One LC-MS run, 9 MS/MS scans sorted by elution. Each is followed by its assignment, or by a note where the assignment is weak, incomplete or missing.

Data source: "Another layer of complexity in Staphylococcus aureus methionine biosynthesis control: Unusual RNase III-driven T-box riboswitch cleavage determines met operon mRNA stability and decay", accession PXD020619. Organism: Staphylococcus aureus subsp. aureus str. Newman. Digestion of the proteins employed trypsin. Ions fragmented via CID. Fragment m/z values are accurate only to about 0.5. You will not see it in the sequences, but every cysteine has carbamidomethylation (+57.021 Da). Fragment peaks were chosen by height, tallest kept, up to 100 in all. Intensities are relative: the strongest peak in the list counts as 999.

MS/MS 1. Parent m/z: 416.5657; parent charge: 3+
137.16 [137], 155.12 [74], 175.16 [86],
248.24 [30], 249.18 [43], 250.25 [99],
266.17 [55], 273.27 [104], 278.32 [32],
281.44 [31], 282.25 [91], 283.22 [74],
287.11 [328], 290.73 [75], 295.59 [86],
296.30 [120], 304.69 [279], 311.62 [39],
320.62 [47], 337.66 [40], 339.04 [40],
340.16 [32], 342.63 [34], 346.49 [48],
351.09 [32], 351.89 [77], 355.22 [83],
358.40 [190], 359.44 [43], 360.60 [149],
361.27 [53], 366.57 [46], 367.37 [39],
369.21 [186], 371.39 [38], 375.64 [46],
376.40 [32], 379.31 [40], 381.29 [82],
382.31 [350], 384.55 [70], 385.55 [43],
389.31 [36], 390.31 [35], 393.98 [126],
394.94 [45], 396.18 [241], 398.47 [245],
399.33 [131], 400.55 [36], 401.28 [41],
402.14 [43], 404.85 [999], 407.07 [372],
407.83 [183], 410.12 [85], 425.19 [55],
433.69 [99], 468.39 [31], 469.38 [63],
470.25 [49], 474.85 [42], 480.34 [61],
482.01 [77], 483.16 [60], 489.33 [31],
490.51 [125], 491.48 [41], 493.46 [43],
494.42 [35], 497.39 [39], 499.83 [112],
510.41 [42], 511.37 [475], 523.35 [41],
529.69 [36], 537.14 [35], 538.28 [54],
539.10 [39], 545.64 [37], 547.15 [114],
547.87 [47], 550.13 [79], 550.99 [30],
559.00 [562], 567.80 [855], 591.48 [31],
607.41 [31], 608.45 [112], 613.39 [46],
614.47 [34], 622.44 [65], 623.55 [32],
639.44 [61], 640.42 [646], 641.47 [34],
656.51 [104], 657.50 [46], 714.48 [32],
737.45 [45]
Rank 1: LK[Label:13C(6)15N(2)]ETQEEVQK[Label:13C(6)15N(2)] (99%)
Modifications: a heavy SILAC label on K2 and a heavy SILAC label on K10
Formula: C40[13C]12H90N10[15N]4O20
Species: Staphylococcus aureus
Fragment matches:
137.16: y1-H2O
155.12: y1
250.25: b2
304.69: b5++
369.21: b6++
379.31: b3
382.31: y3
433.69: b7++
480.34: b4
499.83: y8++
511.37: y4
567.80: y9++
608.45: b5
640.42: y5
641.47: y5 isotope
737.45: b6

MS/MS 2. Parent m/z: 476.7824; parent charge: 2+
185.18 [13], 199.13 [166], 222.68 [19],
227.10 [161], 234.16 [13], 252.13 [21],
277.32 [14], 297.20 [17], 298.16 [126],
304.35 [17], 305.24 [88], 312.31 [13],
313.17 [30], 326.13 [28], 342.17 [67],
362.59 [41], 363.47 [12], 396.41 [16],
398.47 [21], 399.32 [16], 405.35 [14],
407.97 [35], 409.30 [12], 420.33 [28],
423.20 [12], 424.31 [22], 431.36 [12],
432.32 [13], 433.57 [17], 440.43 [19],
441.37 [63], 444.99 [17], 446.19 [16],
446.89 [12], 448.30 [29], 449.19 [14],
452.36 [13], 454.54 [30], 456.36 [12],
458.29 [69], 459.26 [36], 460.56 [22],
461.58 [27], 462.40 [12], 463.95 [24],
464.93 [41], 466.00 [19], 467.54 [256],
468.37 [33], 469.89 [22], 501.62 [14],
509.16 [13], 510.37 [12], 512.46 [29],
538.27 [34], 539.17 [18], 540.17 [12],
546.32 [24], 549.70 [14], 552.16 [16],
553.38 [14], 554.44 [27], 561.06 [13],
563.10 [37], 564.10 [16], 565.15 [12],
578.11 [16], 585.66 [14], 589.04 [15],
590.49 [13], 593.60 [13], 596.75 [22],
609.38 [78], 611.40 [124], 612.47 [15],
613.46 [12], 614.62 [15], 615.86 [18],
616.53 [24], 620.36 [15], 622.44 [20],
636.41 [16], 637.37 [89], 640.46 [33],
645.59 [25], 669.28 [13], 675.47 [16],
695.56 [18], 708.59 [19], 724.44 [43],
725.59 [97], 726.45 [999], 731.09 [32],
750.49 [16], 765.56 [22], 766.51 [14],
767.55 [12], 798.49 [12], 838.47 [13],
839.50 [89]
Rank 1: ILDGLQTGK[Label:13C(6)15N(2)] (99%)
Modifications: a heavy SILAC label on K9
Formula: C35[13C]6H73N9[15N]2O14
Species: Staphylococcus aureus
Fragment matches:
199.13: a2
227.10: b2
313.17: y3
342.17: b3
424.31: y4-NH3
441.37: y4
467.54: precursor-H2O++
512.46: b5
554.44: y5
611.40: y6
612.47: y6 isotope
622.44: b6-H2O
640.46: b6
724.44: b7-NH3
726.45: y7
839.50: y8

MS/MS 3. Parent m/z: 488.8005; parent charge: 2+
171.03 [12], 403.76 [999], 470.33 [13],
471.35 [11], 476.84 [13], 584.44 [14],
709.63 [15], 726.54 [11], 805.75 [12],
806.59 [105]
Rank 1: GIPQELALK[Label:13C(6)15N(2)] (75%)
Fragment matches:
403.76: y7++
806.59: y7

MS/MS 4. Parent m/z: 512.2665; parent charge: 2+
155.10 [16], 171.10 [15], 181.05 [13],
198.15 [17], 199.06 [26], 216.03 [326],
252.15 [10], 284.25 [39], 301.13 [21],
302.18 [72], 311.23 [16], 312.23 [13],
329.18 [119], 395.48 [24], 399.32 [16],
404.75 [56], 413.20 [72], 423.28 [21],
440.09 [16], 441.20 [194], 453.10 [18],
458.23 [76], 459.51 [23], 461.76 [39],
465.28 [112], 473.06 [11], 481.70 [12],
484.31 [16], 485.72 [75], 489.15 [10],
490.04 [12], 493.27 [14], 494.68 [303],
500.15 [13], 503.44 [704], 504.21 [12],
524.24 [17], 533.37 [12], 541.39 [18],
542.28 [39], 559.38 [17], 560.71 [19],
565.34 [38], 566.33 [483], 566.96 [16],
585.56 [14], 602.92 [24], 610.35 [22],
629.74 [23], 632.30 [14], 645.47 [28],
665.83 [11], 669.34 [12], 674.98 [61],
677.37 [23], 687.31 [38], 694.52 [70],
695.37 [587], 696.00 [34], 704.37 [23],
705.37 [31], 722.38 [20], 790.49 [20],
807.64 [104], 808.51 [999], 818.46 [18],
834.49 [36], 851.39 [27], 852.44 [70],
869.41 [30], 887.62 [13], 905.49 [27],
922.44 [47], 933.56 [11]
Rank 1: TNLETYFK[Label:13C(6)15N(2)] (99%)
Modifications: a heavy SILAC label on K8
Formula: C41[13C]6H70N8[15N]2O15
Fragment matches:
199.06: b2-NH3
216.03: b2
301.13: a3
302.18: y2
329.18: b3
404.75: y6++
441.20: b4-NH3
458.23: b4
461.76: y7++
465.28: y3
503.44: precursor-H2O++
542.28: b5-NH3
566.33: y4
677.37: y5-H2O
695.37: y5
704.37: b6-H2O
705.37: b6-NH3
722.38: b6
790.49: y6-H2O
808.51: y6
851.39: b7-H2O
852.44: b7-NH3
869.41: b7
905.49: y7-NH3
922.44: y7

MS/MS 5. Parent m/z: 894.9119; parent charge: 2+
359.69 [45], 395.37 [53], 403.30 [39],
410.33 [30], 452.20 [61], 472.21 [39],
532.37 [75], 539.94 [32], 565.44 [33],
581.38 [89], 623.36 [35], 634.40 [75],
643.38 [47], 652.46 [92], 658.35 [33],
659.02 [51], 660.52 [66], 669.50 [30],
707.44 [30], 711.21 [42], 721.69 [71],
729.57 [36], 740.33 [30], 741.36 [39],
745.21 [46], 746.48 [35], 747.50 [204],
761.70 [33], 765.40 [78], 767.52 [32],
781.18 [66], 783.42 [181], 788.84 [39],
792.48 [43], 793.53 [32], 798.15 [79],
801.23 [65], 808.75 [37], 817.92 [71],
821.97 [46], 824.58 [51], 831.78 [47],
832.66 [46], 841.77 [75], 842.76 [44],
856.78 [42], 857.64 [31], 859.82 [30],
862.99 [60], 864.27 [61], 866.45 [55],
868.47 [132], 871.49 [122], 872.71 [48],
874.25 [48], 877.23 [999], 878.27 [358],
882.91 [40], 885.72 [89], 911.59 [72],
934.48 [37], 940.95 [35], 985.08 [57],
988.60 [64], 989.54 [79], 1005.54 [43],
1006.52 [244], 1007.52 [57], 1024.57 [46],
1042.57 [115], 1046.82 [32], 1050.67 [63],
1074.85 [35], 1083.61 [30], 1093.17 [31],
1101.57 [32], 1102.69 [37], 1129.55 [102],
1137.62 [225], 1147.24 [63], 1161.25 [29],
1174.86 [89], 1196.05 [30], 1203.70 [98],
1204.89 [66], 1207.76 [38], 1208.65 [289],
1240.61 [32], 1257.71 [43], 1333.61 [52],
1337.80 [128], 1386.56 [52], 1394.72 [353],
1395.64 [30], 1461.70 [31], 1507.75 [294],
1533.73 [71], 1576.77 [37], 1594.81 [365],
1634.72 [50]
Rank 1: GHSLGEAMQMSQEFTK[Label:13C(6)15N(2)] (99%)
Modifications: a heavy SILAC label on K16
Formula: C68[13C]6H117N19[15N]2O26S2
Species: Staphylococcus aureus
Fragment matches:
395.37: b4
403.30: y3
532.37: y4
581.38: b6
634.40: b7-H2O
643.38: y5-NH3
652.46: b7
660.52: y5
747.50: y6
765.40: b8-H2O
783.42: b8
885.72: precursor-H2O++
911.59: b9
988.60: y8-H2O
989.54: y8-NH3
1006.52: y8
1007.52: y8 isotope
1024.57: b10-H2O
1042.57: b10
1101.57: a11
1129.55: b11
1137.62: y9
1208.65: y10
1240.61: b12-NH3
1257.71: b12
1337.80: y11
1394.72: y12
1395.64: y12 isotope
1507.75: y13
1533.73: b14
1576.77: y14-H2O
1594.81: y14
1634.72: b15

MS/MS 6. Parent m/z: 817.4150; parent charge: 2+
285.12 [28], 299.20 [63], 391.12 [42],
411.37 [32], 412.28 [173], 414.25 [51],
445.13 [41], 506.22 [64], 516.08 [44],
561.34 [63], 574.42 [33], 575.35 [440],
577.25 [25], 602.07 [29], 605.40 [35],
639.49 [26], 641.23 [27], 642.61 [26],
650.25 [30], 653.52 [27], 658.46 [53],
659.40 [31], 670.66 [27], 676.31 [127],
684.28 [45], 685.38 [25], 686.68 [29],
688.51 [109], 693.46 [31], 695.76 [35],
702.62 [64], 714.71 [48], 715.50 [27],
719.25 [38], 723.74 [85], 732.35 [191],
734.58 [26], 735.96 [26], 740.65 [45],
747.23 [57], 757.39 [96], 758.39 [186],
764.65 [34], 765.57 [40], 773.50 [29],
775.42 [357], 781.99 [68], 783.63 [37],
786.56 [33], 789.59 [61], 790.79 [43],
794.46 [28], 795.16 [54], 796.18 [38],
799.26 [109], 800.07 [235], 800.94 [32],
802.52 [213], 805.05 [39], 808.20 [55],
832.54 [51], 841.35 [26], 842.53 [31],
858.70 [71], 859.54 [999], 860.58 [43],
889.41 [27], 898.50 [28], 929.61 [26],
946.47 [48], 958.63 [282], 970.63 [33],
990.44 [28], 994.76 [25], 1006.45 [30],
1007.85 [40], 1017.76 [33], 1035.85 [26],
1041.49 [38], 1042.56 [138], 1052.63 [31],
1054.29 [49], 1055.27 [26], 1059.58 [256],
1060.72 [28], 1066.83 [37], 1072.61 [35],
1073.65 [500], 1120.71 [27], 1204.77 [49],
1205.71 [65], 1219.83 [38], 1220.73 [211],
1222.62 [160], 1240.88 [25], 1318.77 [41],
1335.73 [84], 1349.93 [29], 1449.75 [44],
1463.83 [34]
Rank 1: AVNEFDVGNLYLNR[Label:13C(6)15N(4)] (99%)
Modifications: a heavy SILAC label on R14
Formula: C66[13C]6H110N16[15N]4O23
Species: Staphylococcus aureus
Fragment matches:
299.20: y2
412.28: y3
414.25: b4
561.34: b5
575.35: y4
676.31: b6
688.51: y5
732.35: y12++
757.39: b7-H2O
758.39: b7-NH3
775.42: b7
802.52: y6
832.54: b8
842.53: y7-NH3
859.54: y7
860.58: y7 isotope
946.47: b9
958.63: y8
1041.49: b10-H2O
1042.56: b10-NH3
1059.58: b10
1060.72: b10 isotope
1073.65: y9
1205.71: b11-NH3
1220.73: y10
1222.62: b11
1318.77: b12-NH3
1335.73: b12
1449.75: b13
1463.83: y12

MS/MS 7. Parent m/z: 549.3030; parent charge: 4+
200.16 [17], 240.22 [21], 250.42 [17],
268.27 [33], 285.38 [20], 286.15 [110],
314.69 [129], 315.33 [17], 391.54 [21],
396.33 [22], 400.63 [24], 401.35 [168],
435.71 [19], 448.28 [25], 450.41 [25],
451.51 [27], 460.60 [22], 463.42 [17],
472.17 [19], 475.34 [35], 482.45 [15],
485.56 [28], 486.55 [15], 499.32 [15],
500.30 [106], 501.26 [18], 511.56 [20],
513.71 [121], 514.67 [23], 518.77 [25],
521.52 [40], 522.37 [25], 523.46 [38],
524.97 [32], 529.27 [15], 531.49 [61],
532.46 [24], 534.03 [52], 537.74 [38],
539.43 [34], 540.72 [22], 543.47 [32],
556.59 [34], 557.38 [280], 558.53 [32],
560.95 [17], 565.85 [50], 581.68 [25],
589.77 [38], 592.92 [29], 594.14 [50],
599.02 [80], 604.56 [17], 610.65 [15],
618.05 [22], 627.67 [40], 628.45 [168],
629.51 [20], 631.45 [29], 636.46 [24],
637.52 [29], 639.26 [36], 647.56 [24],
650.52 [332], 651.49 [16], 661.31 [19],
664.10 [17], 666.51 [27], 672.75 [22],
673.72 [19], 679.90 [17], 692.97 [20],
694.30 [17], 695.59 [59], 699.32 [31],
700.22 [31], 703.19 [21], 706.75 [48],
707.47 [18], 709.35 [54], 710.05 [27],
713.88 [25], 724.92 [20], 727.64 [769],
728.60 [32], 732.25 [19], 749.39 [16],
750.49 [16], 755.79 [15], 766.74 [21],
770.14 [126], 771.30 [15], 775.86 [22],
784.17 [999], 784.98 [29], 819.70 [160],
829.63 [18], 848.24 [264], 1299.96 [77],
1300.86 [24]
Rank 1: TLHDVLELHQIPGIAGVDTR[Label:13C(6)15N(4)] (99%)
Modifications: a heavy SILAC label on R20
Formula: C90[13C]6H158N24[15N]4O30
Species: Staphylococcus aureus
Fragment matches:
268.27: y2-H2O
286.15: y2
314.69: y6++
401.35: y3
500.30: y4
501.26: y4 isotope
539.43: y5-H2O
557.38: y5
558.53: y5 isotope
594.14: b10++
628.45: y6
629.51: y6 isotope
650.52: b11++
727.64: b13++
784.17: b14++
819.70: b15++
848.24: b16++
1299.96: b11
1300.86: b11 isotope

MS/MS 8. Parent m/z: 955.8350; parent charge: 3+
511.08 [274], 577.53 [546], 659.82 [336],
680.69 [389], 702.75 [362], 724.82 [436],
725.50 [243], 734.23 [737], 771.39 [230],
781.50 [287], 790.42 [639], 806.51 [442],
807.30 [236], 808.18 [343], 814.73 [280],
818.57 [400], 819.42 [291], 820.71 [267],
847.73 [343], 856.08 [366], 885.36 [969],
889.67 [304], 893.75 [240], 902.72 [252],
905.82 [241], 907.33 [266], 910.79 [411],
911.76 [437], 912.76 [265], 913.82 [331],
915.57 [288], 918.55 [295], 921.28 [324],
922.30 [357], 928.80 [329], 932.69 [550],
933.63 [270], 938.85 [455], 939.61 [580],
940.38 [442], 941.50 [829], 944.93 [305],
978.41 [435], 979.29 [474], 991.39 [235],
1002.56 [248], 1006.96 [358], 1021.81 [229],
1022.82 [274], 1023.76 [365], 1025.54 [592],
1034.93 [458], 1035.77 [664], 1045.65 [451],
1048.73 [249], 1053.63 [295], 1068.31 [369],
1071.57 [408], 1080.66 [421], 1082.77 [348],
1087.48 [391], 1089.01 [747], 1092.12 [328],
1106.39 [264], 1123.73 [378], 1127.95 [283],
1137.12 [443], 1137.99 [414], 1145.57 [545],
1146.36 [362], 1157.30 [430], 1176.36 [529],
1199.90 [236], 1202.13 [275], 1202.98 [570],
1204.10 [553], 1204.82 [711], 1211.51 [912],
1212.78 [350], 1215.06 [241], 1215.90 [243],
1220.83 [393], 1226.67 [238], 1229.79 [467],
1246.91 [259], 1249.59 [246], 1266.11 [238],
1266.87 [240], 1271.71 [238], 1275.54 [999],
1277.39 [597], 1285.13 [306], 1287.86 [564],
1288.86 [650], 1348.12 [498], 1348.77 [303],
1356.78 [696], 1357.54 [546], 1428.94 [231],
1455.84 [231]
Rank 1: LATTHPANTIMSNIINQINQIMQYK[Label:13C(6)15N(2)] (70%)
Fragment matches:
511.08: b10++
577.53: y4
806.51: b8
814.73: y13++
818.57: y6
915.57: y7-NH3
918.55: y24+++
932.69: y7
933.63: y7 isotope
1021.81: y17-H2O++
1045.65: y8
1089.01: b20++
1145.57: b21++
1287.86: y10

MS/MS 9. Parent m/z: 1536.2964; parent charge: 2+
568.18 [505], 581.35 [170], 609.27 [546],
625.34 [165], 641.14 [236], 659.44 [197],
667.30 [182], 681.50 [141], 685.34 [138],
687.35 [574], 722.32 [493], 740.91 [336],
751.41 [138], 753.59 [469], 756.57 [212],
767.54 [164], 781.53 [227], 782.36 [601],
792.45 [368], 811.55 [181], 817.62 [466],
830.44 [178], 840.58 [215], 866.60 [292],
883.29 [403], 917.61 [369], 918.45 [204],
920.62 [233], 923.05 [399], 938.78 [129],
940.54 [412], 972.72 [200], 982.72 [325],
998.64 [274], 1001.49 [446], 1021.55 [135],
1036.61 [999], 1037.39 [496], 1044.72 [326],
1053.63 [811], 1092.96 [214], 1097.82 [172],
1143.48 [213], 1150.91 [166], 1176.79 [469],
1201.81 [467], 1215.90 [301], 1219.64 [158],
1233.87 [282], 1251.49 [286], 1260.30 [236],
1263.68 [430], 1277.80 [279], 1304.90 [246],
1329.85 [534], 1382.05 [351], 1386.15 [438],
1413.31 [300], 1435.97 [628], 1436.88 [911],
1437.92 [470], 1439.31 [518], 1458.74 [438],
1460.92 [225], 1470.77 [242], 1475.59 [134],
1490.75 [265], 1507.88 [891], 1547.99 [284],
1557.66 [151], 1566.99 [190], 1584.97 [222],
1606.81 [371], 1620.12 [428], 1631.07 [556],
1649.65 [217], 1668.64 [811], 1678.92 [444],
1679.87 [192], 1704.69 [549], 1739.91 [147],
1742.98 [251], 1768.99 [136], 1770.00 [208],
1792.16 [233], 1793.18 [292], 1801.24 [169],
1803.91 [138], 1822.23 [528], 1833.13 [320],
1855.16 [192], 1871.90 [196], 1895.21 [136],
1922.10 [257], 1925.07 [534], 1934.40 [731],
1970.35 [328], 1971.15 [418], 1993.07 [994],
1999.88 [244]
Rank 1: AVENVNEIIAPEIIEGEFSVLDQVSIDK via the M+1 peak (35%)
Fragment matches:
609.27: b6-H2O
756.57: b7
917.61: y8
918.45: y8 isotope
982.72: b9
998.64: y9-H2O
1053.63: b10
1386.15: y25++
1436.88: y13
1437.92: y13 isotope
1678.92: y15
1679.87: y15 isotope
1792.16: y16
1793.18: y16 isotope
1803.91: b17-NH3